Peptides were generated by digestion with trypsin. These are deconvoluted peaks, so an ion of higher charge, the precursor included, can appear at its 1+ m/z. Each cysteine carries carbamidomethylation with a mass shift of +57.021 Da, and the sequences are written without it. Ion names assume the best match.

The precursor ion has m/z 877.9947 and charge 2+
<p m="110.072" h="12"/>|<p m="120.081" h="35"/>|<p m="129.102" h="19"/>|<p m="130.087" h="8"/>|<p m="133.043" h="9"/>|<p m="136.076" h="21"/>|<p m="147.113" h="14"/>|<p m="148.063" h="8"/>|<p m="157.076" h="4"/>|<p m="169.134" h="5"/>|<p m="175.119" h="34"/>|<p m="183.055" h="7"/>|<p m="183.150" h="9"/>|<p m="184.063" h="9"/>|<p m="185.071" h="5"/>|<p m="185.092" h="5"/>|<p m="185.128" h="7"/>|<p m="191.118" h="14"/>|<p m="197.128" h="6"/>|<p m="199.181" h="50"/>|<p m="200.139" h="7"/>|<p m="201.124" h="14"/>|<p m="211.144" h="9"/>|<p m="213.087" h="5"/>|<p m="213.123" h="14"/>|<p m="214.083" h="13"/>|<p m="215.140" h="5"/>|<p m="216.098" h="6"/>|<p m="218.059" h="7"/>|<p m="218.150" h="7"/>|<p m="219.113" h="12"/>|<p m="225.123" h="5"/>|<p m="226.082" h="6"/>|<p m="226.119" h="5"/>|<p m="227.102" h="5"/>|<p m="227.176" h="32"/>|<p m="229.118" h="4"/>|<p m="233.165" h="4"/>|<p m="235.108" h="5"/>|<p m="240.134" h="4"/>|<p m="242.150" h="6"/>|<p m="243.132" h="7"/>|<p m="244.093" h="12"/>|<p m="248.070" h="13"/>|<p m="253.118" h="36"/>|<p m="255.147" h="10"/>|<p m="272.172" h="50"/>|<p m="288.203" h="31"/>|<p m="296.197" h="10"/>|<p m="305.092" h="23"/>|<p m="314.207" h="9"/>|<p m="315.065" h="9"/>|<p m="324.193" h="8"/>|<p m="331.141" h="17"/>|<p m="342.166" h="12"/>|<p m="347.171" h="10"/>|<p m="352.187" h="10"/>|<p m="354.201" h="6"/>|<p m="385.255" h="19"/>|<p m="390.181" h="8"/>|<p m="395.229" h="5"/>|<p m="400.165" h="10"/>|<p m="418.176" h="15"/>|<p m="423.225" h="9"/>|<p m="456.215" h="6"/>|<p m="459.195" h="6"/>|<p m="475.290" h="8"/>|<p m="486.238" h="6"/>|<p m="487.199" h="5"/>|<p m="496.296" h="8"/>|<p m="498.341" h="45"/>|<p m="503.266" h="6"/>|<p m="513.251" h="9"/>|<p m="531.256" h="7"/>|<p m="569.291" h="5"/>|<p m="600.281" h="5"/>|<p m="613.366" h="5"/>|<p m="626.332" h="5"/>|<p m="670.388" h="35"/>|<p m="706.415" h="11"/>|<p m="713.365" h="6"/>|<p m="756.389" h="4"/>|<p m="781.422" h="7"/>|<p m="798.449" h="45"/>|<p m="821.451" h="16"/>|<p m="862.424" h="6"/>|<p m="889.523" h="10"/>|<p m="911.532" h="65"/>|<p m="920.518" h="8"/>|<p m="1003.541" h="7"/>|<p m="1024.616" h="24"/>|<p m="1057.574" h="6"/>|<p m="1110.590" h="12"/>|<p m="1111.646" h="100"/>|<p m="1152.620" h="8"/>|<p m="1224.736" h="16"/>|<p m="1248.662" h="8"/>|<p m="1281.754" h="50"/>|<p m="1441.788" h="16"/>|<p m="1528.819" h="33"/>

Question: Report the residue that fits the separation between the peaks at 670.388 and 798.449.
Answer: The gap comes to 128.061. The residue that fits is glutamine (Q), residue mass 128.059.

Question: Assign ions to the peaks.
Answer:
y10: 1111.65
y8: 911.53
a2: 199.18
y2: 272.17
y12: 1281.75
y7: 798.45
y4: 498.34
y6: 670.39
y1: 175.12
y14: 1528.82
b2: 227.18
y9: 1024.62
int. SCG: 305.09
y3: 385.26
y13: 1441.79
y15++: 821.45
y11: 1224.74
int. LSCG: 418.18
int. LS: 201.12
int. SC: 248.07
b3-H2O: 296.20
y2-NH3: 255.15
int. LP-CO: 183.15
b3: 314.21
int. LP: 211.14
imm C(cam): 133.04
b5-H2O: 513.25
b5: 531.26
y7-NH3: 781.42
int. CG: 218.06
b7-H2O: 713.37
a5: 503.27
int. LQ: 242.15
y5: 613.37
b6-H2O: 626.33
int. DI: 229.12

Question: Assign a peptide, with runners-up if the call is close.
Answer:
1) LLSCGLSLLQGDILPR - 0.99